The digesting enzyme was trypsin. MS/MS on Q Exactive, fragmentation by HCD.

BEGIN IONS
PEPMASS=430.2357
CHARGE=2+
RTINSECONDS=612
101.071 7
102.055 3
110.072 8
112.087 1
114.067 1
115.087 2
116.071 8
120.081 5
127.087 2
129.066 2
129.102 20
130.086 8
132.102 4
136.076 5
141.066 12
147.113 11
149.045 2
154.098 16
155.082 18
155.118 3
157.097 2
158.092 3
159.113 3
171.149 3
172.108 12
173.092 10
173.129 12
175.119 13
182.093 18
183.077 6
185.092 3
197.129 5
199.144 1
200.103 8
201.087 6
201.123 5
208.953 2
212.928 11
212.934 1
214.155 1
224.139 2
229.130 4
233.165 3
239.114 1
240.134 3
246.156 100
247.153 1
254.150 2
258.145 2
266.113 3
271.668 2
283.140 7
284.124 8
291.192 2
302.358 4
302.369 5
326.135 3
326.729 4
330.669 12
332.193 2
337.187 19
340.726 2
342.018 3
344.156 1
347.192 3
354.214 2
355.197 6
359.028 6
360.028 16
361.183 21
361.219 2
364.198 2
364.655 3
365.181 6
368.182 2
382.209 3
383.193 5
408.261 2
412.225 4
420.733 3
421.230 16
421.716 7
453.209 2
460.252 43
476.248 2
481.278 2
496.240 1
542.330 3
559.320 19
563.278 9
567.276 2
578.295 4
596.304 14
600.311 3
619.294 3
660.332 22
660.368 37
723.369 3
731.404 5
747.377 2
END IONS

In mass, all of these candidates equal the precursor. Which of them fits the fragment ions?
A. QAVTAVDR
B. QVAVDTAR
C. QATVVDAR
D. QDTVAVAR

Answer: C
Match counts for b and y ions: 5 for A, 3 for B, 8 for C and 3 for D.

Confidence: very high, 99%
Fragment matches: 246.156 y2 | 460.252 y4 | 660.368 y6 | 361.183 y3 | 559.320 y5 | 155.082 int(AT-H2O) | 182.093 b2-H2O | 421.230 precursor-H2O^2 | 596.304 b6-H2O | 175.119 y1 | 173.129 int(TV-CO) | 172.108 a2 | 173.092 int(AT) | 200.103 b2 | 284.124 b3-NH3 | 283.140 b3-H2O | 101.071 a1 | 183.077 b2-NH3 | 731.404 y7 | 201.123 int(TV) | 383.193 b4-NH3 | 229.130 y2-NH3 | 158.092 y1-NH3 | 382.209 b4-H2O | 171.149 int(VV-CO) | 481.278 b5-H2O | 112.087 imm. R-NH3 | 199.144 int(VV) | 344.156 y3-NH3